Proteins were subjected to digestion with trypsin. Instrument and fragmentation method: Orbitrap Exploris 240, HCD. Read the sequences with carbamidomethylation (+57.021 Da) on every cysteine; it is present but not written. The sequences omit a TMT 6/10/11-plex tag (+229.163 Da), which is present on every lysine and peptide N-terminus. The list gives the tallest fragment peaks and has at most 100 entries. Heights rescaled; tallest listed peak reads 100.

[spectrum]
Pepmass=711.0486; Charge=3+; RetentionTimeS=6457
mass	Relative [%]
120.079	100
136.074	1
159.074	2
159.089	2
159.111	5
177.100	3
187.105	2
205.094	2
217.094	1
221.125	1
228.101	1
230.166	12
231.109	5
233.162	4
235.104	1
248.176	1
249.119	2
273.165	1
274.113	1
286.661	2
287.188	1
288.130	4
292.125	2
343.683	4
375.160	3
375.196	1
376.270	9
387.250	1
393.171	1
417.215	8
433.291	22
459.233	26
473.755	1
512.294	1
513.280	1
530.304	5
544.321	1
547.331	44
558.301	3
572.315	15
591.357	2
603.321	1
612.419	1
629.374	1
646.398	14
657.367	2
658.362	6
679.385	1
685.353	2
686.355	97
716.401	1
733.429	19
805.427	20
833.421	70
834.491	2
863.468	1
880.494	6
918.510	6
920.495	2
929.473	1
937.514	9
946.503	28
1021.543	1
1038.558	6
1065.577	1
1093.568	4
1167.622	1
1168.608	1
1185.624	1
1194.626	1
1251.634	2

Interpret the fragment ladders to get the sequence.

From precursor m/z 711.0486 and charge 3+, the neutral mass comes to 2130.124 Da.

y series read C-terminus first; origin at water plus a proton (19.018):
y1 376.270: +357.252 = K(+229.16)
y2 433.291: +57.021 = G
y3 547.331: +114.040 = N
y4 646.398: +99.067 = V
y5 733.429: +87.031 = S
y6 880.494: +147.065 = F
y7 937.514: +57.020 = G
y8 1038.558: +101.044 = T
y9 1185.624: +147.066 = F
Taking the last y ion from MH+ leaves 945.51 = an unassigned stretch

Reading from the N-terminal end, the b series starts at a proton (1.007):
b1 287.188: +286.181 = G with the terminal +229.16
b3 459.233: +172.045 = tentatively D + G, order unknown
b4 572.315: +113.082 = L/I
b5 686.355: +114.040 = N
b6 833.421: +147.066 = F
b7 946.503: +113.082 = L/I
b8 1093.568: +147.065 = F
b9 1194.626: +101.058 = T
b10 1251.634: +57.008 = G

Sequence with mass gaps: G[172.045]LNFLFTGFSVNGK. L is written for L/I.

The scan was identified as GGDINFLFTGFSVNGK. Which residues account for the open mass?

GD weighs 172.048, for the gap of 172.045.
The peptide's calculated mass is 2130.152 Da.

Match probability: 0.99
Marked peaks: 120.079: immonium F, 159.074: TG internal, 159.111: SV-28 internal, 177.100: GF-28 internal, 187.105: SV internal, 205.094: GF internal, 217.094: FS-18 internal, 221.125: FT-28 internal, 230.166: intact tag, 231.109: FT-18 internal, 235.104: FS internal, 249.119: FT internal, 274.113: GFS-18 internal, 287.188: b1, 292.125: GFS internal, 375.196: INF internal, 376.270: y1, 393.171: TGFS internal, 433.291: y2, 459.233: b3, 530.304: y3-17, 544.321: a4, 547.331: y3, 558.301: y13^3, 572.315: b4, 629.374: y4-17, 646.398: y4, 658.362: a5, 686.355: b5, 716.401: y5-17, 733.429: y5, 805.427: a6, 833.421: b6, 863.468: y6-17, 880.494: y6, 918.510: a7, 920.495: y7-17, 929.473: b7-17, 937.514: y7, 946.503: b7, 1021.543: y8-17, 1038.558: y8, 1065.577: a8, 1093.568: b8, 1167.622: y9-18, 1168.608: y9-17, 1185.624: y9, 1194.626: b9, 1251.634: b10